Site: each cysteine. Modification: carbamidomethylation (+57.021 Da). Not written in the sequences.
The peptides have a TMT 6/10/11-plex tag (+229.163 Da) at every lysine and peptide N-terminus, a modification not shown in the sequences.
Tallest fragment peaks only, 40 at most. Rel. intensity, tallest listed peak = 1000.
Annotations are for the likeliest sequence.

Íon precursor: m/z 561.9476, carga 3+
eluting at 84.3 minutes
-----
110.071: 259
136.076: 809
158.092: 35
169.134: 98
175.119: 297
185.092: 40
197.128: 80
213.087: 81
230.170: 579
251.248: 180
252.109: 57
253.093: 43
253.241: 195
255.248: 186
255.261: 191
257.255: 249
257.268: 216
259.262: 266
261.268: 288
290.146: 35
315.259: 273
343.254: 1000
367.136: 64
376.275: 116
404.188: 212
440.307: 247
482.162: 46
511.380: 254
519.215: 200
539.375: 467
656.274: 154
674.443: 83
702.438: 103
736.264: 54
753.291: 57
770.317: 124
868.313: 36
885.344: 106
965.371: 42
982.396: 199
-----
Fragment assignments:
175.119,y1
290.146,y2
404.188,y3
519.215,y4
656.274,y5
770.317,y6
885.344,y7
982.396,y8
343.254,b1
440.307,b2
539.375,b3
702.438,b4
158.092,y1-NH3
753.291,y6-NH3
868.313,y7-NH3
965.371,y8-NH3
315.259,a1
511.380,a3
674.443,a4
169.134,internal-PV-CO
185.092,internal-PD-CO
197.128,internal-PV
213.087,internal-PD
252.109,internal-NH
253.093,internal-HD
367.136,internal-DNH
482.162,internal-DNHD
110.071,immonium H
136.076,immonium Y
230.170,whole tag
Proposed sequence: LPVYPDNHDNDR (very strong)
Error: -0.3 ppm; Share of listed intensity explained: 76%; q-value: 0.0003; Protein match: OCIA domain-containing protein (MGAL_10B036504, A0A8B6FMU0); Protein positions: 142-153; Species: Mytilus galloprovincialis

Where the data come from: The sample was taken from Mytilus galloprovincialis. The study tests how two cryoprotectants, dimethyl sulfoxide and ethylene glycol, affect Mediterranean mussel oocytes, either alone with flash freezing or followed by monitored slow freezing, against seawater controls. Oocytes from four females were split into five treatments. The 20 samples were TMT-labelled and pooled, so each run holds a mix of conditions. Conditions of this sample: material: oocytes; multiplexed conditions: seawater control, DMSO 1.5 M, ethylene glycol 1.5 M, each cryoprotectant with flash freezing or monitored slow freezing; fraction: 3. For digestion, trypsin was used. Source instrument: LTQ Orbitrap Elite.